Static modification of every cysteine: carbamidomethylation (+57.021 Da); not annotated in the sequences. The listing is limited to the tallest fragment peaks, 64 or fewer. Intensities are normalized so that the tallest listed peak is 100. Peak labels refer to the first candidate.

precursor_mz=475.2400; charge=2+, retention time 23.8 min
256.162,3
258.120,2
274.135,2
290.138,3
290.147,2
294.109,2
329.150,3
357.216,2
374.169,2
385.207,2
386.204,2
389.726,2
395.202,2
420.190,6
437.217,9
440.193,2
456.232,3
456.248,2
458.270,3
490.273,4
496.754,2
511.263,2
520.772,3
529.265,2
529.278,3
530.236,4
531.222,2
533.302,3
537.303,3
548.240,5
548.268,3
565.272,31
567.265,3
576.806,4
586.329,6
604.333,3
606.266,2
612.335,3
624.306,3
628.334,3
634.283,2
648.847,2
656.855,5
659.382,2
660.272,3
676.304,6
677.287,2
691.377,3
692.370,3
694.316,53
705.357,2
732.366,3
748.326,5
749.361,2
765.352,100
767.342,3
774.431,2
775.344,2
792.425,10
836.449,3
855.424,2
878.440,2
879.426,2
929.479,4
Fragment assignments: 256.162: b3; 274.135: y4-H2O^2; 290.147: y2; 357.216: a4; 374.169: y6-H2O^2; 385.207: b4; 420.190: y3-NH3; 437.217: y3; 548.240: y4-NH3; 565.272: y4; 676.304: y5-H2O; 677.287: y5-NH3; 694.316: y5; 748.326: y6-NH3; 765.352: y6; 878.440: y7
Assignment: ALAEQFDR
Posterior probability: 99%
Modifications: none
Formula: C41H64N12O14
Precursor mass error: -1.1 ppm
Cleavages seen: 6 of 7
From protein: Glycosyltransferase (CCNA_01065, A0A0H3C5G2)
Position in protein: 303-310
Residues the ladder does not order: D7-R8
Probably co-isolated: LAAIGAHTSAGTLSR/3 at m/z 475.93, with 533.302: y5; 691.377: y7; 792.425: y8; 929.479: y9

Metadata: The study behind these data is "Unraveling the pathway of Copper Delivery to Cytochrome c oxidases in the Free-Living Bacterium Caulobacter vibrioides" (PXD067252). The biological material was derived from Caulobacter vibrioides NA1000. Sample details: strain: NA1000; material: whole cells. Proteolysis: trypsin. Analysis was carried out on timsTOF Pro.